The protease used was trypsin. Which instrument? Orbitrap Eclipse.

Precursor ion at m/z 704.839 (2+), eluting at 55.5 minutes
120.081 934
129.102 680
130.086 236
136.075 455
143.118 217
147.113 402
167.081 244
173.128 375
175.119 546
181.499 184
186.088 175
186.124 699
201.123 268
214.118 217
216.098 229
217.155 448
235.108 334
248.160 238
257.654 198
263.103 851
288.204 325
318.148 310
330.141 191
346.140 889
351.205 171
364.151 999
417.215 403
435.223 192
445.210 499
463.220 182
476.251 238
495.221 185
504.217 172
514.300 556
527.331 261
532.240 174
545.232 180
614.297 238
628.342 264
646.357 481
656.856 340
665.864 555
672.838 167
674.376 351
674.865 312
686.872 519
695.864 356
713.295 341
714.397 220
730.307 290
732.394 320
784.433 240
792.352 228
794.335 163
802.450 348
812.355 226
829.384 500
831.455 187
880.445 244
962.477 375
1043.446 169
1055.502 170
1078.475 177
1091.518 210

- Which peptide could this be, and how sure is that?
  FDTVSQNNTANVV [high, 99%]

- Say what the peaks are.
  b(3) 364.15 | F immonium 120.08 | b(3)-H2O 346.14 | b(2) 263.10 | b(4)-H2O 445.21 | y(2) 217.16 | a(2) 235.11 | b(7) 792.35 | a(4) 435.22 | internal SQN 330.14 | b(4) 463.22 | b(10) 1078.48 | b(5)-H2O 532.24